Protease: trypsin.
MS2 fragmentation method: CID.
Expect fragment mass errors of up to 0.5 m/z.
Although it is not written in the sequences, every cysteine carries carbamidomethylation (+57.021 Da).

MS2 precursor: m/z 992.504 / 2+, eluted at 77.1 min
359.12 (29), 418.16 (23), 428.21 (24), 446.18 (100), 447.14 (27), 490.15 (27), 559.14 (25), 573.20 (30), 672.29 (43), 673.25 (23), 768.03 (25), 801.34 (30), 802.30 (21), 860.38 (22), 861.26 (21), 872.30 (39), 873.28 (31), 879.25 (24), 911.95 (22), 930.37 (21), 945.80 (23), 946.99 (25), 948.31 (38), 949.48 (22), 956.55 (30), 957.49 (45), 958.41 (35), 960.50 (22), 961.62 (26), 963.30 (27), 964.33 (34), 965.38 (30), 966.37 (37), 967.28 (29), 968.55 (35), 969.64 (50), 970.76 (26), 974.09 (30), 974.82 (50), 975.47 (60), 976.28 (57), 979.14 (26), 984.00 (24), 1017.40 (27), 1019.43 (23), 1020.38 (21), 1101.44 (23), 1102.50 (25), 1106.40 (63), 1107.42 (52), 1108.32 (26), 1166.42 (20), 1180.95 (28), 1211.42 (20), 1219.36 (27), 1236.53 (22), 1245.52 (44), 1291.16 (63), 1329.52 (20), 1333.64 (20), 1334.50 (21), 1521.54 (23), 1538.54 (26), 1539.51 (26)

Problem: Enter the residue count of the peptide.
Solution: Its length is 18 residues.

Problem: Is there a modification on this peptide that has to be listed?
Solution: No, nothing to report.

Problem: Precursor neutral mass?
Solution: 1982.993 Da, found by subtracting 1.00728 from the m/z and multiplying the difference by 2.

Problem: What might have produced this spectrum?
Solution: LGTESYNLSFAELLSPSR
P(correct): 99%

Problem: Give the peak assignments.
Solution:
  359.12 y3
  446.18 y4
  559.14 y5
  672.29 y6
  801.34 y7
  872.30 y8
  1019.43 y9
  1106.40 y10
  1333.64 y12
  1538.54 b14
  860.38 b8-H2O
  948.31 b9-NH3
  1166.42 b11-NH3
  447.14 y4 M+1
  673.25 y6 M+1
  949.48 b9-NH3 M+1
  1107.42 y10 M+1
  1334.50 y12 M+1
  1539.51 b14 M+1

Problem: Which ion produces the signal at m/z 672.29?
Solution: m/z: 672.29 | Ion: y6 | Description: the last 6 residues (LLSPSR), charge 1+